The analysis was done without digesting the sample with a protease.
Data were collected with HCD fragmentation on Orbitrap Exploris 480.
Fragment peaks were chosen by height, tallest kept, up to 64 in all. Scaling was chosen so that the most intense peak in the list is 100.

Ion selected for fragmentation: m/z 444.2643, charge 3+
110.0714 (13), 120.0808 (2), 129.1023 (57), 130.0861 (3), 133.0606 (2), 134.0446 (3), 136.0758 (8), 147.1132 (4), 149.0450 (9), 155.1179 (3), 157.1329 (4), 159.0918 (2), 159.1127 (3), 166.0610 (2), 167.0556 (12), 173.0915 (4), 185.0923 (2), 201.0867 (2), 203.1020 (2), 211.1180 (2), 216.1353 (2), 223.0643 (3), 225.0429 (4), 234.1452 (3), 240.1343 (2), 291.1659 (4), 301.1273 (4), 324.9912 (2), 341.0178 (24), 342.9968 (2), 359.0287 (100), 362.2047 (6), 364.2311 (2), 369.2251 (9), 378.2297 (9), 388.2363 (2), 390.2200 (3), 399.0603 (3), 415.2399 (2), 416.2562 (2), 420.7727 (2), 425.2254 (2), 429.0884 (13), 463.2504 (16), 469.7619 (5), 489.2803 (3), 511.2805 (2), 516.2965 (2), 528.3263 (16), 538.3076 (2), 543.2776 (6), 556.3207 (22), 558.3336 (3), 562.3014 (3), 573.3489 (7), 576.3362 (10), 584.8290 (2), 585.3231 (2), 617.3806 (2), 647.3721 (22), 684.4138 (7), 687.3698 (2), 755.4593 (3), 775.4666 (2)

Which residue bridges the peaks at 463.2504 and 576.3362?
Spacing 113.0858 -> leucine or isoleucine (L/I), residue mass 113.0841.

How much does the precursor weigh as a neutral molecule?
That works out to 1329.771 Da: (m/z − 1.00728) × 3.

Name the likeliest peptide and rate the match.
  ARAGSLKAITAGSK	confident, 99%

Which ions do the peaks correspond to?
129.1023 -> y1-H2O | 647.3721 -> y7 | 556.3207 -> b6 | 463.2504 -> y5 | 528.3263 -> a6 | 576.3362 -> y6 | 369.2251 -> b8-H2O^2 | 378.2297 -> b8^2 | 684.4138 -> b7 | 362.2047 -> y4 | 173.0915 -> y4-NH3^2 | 291.1659 -> y3 | 147.1132 -> y1 | 234.1452 -> y2 | 130.0861 -> y1-NH3 | 755.4593 -> b8 | 538.3076 -> b6-H2O | 775.4666 -> y8 | 425.2254 -> b5-H2O | 388.2363 -> y8^2 | 216.1353 -> y2-H2O | 211.1180 -> b2-NH3

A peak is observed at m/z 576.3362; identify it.
The signal at m/z 576.3362 is annotated y6: the last 6 residues (ITAGSK), charge 1+.

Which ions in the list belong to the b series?
b6, b7 and b8.

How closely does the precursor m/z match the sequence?
Using the theoretical m/z of 444.2649, one obtains an error of -1.3 ppm.

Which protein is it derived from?
Endonuclease G, mitochondrial (ENDOG, Q14249, Homo sapiens), residues 284 to 297.